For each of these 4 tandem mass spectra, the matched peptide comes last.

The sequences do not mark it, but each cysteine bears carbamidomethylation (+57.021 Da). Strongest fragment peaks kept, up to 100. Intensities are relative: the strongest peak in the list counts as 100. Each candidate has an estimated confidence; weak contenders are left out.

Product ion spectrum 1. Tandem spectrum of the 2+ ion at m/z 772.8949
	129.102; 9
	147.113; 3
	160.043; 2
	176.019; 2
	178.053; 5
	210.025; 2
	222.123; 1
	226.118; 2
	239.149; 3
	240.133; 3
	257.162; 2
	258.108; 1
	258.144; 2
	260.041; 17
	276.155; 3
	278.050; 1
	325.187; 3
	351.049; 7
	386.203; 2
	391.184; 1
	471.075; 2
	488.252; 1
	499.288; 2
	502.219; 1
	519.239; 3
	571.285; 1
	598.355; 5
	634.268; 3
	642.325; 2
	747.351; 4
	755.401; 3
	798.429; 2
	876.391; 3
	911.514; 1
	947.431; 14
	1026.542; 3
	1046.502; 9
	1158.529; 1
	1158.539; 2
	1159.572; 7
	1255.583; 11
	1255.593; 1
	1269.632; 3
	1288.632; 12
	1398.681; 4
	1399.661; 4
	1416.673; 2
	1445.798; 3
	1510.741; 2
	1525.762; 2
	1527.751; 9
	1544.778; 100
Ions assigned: 129.102 (y1-H2O) | 147.113 (y1) | 239.149 (b2-H2O) | 240.133 (b2-NH3) | 257.162 (b2) | 258.144 (y2-H2O) | 276.155 (y2) | 386.203 (b3) | 391.184 (y3) | 499.288 (b4) | 502.219 (y4-NH3) | 519.239 (y4) | 571.285 (y10-H2O++) | 598.355 (b5) | 634.268 (y5) | 747.351 (y6) | 798.429 (b7) | 876.391 (y7) | 911.514 (b8) | 947.431 (y8) | 1026.542 (b9) | 1046.502 (y9) | 1159.572 (y10) | 1269.632 (b11) | 1288.632 (y11) | 1398.681 (b12) | 1399.661 (y12-NH3) | 1416.673 (y12) | 1544.778 (precursor)
Best match: KQELVAELDQDEK
Reliability: confident, 99%
Alternatives: nothing close
Elemental formula: C65H109N17O26
Calculated mass: 1543.7730 Da
Mass error: +1.5 ppm
Matched intensity: 72%

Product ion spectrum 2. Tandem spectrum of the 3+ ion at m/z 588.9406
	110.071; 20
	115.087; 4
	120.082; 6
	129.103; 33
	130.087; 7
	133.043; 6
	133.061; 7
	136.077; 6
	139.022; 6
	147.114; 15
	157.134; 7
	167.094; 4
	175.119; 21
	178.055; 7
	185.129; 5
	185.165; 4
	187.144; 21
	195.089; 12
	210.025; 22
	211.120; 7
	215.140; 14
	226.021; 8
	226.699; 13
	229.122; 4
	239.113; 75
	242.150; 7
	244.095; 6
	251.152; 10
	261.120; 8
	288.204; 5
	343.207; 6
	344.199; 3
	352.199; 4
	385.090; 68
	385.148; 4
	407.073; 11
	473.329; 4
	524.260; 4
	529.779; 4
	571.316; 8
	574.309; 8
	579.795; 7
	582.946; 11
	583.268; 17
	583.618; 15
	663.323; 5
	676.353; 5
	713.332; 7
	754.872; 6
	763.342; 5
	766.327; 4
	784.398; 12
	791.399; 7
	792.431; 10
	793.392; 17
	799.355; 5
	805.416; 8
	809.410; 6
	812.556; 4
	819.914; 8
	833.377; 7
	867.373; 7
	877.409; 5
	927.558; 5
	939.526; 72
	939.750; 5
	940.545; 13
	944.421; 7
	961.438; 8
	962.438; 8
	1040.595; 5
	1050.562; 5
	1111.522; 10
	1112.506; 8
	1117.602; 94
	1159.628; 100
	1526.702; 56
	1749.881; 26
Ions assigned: 110.071 (imm(H)) | 120.082 (imm(F)) | 129.103 (y1-H2O) | 130.087 (y1-NH3) | 133.043 (imm(C(cam))) | 147.114 (y1) | 211.120 (a2) | 239.113 (b2) | 582.946 (precursor-H2O+++) | 583.268 (precursor-NH3+++) | 713.332 (y12++) | 766.327 (y6) | 867.373 (y7) | 1526.702 (y13)
Best match: THTGEKPFTCEICGK
Reliability: probable, 90%
Alternatives: nothing close
Elemental formula: C74H117N21O25S2
Calculated mass: 1763.7971 Da
Mass error: +1.6 ppm
Matched intensity: 25%

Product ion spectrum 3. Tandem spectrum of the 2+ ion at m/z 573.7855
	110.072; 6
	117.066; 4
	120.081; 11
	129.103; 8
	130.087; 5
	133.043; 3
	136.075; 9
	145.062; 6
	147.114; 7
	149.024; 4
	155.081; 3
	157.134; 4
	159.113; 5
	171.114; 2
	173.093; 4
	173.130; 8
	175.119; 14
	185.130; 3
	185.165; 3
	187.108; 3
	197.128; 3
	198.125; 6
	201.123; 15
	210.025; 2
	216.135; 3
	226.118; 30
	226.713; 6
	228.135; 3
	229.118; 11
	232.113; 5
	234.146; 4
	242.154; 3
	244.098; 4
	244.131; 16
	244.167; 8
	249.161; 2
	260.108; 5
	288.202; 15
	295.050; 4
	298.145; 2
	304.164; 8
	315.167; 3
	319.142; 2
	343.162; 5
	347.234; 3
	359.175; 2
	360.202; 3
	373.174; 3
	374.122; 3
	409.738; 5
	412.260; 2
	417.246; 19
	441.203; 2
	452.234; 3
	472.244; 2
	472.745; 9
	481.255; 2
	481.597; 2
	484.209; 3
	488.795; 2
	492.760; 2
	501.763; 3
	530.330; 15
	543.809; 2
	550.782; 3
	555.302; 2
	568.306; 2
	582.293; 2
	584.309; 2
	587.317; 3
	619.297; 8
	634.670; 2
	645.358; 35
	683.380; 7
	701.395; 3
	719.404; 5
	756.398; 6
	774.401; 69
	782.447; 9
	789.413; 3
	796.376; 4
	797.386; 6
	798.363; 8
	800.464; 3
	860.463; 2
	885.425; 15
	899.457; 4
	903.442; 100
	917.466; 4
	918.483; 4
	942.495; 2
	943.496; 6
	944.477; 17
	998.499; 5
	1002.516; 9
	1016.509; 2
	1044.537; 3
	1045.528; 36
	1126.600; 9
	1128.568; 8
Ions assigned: 117.066 (a2) | 145.062 (b2) | 159.113 (internal SV-CO) | 175.119 (y1) | 187.108 (internal SV) | 201.123 (internal VE-CO) | 216.135 (a3) | 226.118 (b3-H2O) | 229.118 (internal VE) | 244.131 (b3) | 304.164 (y2) | 373.174 (b4) | 374.122 (internal EED) | 417.246 (y3) | 452.234 (y7++) | 484.209 (b5-H2O) | 492.760 (y8-H2O++) | 501.763 (y8++) | 530.330 (y4) | 645.358 (y5) | 756.398 (y6-H2O) | 774.401 (y6) | 885.425 (y7-H2O) | 903.442 (y7) | 1002.516 (y8)
Best match: GSVEEDILER
Reliability: confident, 99%
Alternatives: nothing close
Elemental formula: C47H79N13O20
Calculated mass: 1145.5564 Da
Mass error: +0.0 ppm
Matched intensity: 52%

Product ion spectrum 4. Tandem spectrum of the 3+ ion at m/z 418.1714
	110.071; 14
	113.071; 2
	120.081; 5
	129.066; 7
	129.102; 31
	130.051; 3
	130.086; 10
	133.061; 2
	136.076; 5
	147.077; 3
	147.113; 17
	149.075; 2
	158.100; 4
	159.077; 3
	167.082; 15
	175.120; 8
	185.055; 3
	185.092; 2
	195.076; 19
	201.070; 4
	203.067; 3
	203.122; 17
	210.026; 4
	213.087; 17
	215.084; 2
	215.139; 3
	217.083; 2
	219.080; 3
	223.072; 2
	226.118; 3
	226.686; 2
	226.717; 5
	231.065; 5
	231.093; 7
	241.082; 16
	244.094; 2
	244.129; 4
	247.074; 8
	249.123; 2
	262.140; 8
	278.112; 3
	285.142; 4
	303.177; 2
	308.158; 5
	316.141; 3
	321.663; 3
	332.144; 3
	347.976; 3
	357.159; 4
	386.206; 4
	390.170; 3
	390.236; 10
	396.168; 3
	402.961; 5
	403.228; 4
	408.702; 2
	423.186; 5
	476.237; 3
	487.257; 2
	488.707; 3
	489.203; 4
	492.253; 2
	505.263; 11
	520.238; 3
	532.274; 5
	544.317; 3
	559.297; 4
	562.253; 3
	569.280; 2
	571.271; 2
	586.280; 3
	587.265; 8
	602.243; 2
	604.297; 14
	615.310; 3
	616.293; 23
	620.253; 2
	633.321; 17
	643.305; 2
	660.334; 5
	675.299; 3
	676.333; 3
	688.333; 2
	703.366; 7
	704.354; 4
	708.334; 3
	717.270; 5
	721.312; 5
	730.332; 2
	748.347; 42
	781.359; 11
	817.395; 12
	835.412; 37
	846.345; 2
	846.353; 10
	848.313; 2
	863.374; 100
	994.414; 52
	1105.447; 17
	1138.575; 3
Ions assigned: 129.102 (y1-H2O) | 130.086 (y1-NH3) | 147.113 (y1) | 219.080 (internal MD-CO) | 241.082 (b2-H2O) | 244.094 (internal DQ) | 244.129 (y2-H2O) | 247.074 (internal MD) | 262.140 (y2) | 308.158 (y5-H2O++) | 332.144 (y8+++) | 390.236 (y3) | 423.186 (y7-H2O++) | 488.707 (y8-H2O++) | 505.263 (y4) | 615.310 (y5-H2O) | 616.293 (y5-NH3) | 633.321 (y5) | 730.332 (y6-H2O) | 748.347 (y6) | 846.345 (y7-NH3) | 863.374 (y7) | 994.414 (y8) | 1105.447 (y9-H2O)
Best match: EEMDDQDKDK
Reliability: confident, 99%
Alternatives: nothing close
Elemental formula: C48H77N13O24S
Calculated mass: 1251.4925 Da
Mass error: -0.1 ppm
Matched intensity: 50%

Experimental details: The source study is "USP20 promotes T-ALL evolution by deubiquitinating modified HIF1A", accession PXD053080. The material is from Homo sapiens. NP-40 lysis of USP20-Flag-overexpressing cells; anti-Flag or IgG immunoprecipitation with Protein A/G beads; tryptic digestion; nanoLC (EASY-nLC 1200, 25 cm C18, 90 min gradient) on an Orbitrap Exploris 480 with DDA HCD; MaxQuant search. Protein digestion was performed with trypsin. Instrument of acquisition: Orbitrap Exploris 480. Note that fragments of known charge are reported as if singly charged.